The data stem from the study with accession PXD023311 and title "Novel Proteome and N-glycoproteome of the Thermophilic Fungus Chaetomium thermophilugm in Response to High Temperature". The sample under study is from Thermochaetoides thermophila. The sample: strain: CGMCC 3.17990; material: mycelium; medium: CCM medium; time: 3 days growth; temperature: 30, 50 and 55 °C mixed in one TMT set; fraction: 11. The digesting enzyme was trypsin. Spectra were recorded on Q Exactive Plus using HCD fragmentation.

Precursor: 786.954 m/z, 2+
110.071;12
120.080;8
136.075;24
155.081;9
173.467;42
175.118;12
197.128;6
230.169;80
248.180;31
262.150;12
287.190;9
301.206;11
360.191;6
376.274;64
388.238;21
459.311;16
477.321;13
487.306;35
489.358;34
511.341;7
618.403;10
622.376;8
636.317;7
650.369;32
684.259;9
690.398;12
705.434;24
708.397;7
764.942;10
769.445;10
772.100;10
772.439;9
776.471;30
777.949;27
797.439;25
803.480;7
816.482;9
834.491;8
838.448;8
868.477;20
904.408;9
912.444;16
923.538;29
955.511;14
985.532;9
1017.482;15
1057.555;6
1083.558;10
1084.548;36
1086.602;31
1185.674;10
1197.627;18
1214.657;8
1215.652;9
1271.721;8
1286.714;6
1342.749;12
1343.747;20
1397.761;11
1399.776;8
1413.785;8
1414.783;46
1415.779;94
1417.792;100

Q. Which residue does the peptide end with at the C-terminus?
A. Lysine (K).

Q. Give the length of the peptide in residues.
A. 10 residues in total.

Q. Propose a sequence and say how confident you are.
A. (+229.16)-GTVYFASELK(+229.16) (confidence 0.99)

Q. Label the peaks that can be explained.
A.
y1 +K(+229.16): 376.274
y2 +L: 489.358
y3 +E: 618.403
y4 +S: 705.434
y5 +A: 776.471
y6 +F: 923.538
y7 +Y: 1086.602
y8 +V: 1185.674
y9 +T: 1286.714
b1 +(+229.16)-G: 287.190
b2 +T: 388.238
b3 +V: 487.306
b4 +Y: 650.369
b5 +F: 797.439
b6 +A: 868.477
b7 +S: 955.511
b8 +E: 1084.548
b9 +L: 1197.627
a3: 459.311
a4: 622.376
a5: 769.445
precursor-H2O²⁺: 777.949
F immonium: 120.080
Y immonium: 136.075
cleaved tag: 230.169

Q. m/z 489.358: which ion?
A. m/z 489.358 represents y2, namely the last 2 residues (LK), charge 1+.

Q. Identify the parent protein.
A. asparagine synthase (glutamine-hydrolyzing) (CTHT_0063130, G0SEB2, Chaetomium thermophilum), residues 146 to 155.

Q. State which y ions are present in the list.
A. y1, y2, y3, y4, y5, y6, y7, y8 and y9.

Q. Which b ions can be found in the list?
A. b1, b2, b3, b4, b5, b6, b7, b8 and b9.